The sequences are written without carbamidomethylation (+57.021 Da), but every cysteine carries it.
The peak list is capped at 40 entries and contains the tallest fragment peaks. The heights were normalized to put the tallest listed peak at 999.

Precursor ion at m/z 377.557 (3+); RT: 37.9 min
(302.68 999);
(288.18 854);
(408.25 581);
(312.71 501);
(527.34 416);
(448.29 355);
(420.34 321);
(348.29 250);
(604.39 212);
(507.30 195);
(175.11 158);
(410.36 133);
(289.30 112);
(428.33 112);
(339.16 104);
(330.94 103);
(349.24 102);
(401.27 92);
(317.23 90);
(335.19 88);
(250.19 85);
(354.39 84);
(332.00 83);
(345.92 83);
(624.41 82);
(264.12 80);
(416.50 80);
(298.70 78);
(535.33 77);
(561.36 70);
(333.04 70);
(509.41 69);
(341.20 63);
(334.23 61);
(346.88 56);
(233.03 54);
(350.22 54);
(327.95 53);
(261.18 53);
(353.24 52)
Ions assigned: 408.25 [y4] | 507.30 [y5] | 604.39 [y6] | 302.68 [y6^2] | 428.33 [b4] | 527.34 [b5] | 264.12 [b5^2] | 624.41 [b6] | 312.71 [b6^2] | 509.41 [b5-H2O] | 410.36 [b9-H2O^2 or b4-H2O]
Sequence: AKVEVPVGGFK, firm
PTMs: none
Chemical formula: C53H87N13O14
Calculated monoisotopic mass: 1129.6495 Da
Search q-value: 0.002
Precursor neutral mass: 1129.649 Da
Stretches of unproven order: A1-E4, G8-K11

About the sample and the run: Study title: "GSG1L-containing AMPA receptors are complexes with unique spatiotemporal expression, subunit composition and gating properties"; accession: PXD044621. The biological source of the sample is Rattus norvegicus. Recorded for this sample: material: brain membranes; extract: affinity purified protein complexes, in-gel tryptic digest. Protease: trypsin. MS instrument: LTQ Orbitrap Elite. Low-resolution MS/MS; allow 0.5 m/z on fragment masses.